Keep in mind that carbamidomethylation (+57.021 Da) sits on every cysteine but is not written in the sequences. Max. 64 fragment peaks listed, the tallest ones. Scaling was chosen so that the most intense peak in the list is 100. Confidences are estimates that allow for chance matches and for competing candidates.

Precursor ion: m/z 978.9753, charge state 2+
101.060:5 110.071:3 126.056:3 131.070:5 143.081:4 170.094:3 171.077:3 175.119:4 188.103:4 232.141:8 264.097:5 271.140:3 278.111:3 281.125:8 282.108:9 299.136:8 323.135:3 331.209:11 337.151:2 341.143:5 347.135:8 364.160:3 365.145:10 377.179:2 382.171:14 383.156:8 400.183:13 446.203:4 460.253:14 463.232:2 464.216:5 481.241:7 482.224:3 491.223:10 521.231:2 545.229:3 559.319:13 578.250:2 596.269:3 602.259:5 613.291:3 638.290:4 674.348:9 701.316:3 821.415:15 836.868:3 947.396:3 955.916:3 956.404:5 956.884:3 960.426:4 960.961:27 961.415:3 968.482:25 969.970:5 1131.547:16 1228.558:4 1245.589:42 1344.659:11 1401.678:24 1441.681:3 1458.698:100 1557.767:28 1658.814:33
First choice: [Acetyl]-QQTVGGVNYFFDVEVGR
Confidence in the match: 99%
Other candidates: -
Molecular formula: C88H129N23O28
Error: -0.9 ppm
Intensity explained: 75%
Bonds covered: 16 of 16
From protein: Cystatin-SN (CST1, P01037)
Protein positions: 75-91
Observed mass: 1955.936 Da
Annotation: 175.119: y1; 232.141: y2; 331.209: y3; 460.253: y4; 559.319: y5; 674.348: y6; 821.415: y7; 968.482: y8; 1131.547: y9; 1245.589: y10; 1344.659: y11; 1401.678: y12; 1458.698: y13; 1557.767: y14; 1658.814: y15; 171.077: b1; 299.136: b2; 400.183: b3; 613.291: b6; 1228.558: y10-17; 1441.681: y13-17; 281.125: b2-18; 282.108: b2-17; 382.171: b3-18; 383.156: b3-17; 481.241: b4-18; 482.224: b4-17; 596.269: b6-17; 143.081: a1; 271.140: a2; 969.970: parent-18(2+); 278.111: int(NY); 377.179: int(VNY)

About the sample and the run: Origin (species): Homo sapiens. Proteolysis was carried out with trypsin. MS2 fragmentation method: HCD.